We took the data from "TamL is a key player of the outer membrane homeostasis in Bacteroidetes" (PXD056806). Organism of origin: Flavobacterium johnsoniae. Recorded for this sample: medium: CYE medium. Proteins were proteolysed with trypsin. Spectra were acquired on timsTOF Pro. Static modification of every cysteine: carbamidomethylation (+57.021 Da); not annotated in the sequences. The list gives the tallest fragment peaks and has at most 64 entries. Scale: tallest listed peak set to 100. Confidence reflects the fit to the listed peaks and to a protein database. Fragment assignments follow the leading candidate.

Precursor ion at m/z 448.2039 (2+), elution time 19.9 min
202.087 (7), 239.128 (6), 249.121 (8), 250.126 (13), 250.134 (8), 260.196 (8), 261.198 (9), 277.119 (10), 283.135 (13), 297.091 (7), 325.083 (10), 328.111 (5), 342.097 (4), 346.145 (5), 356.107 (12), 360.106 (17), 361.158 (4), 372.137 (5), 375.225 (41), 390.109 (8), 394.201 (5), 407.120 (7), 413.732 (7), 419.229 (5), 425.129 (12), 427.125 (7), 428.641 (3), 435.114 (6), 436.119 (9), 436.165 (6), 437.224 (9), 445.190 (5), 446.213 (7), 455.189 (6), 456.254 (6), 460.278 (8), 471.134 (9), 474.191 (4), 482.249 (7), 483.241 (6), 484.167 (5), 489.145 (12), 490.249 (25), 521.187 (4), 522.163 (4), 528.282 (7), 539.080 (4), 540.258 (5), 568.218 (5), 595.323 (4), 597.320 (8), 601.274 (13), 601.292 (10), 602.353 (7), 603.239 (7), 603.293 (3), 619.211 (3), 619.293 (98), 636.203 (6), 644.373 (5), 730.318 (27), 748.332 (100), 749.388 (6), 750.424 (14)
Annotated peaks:
| m/z | ion |
|---|---|
| 260.196 | y2 |
| 375.225 | y3 |
| 490.249 | y4 |
| 619.293 | y5 |
| 748.332 | y6 |
| 277.119 | b2 |
| 521.187 | b4 |
| 730.318 | y6-H2O |
| 249.121 | a2 |
| 360.106 | int. EDD |
| 489.145 | int. EEDD |
First choice: FEEDDLK
Reliability: 0.50
Lower-ranked matches: FEEDDIK, 0.50
The I/L forms fit the peaks equally well.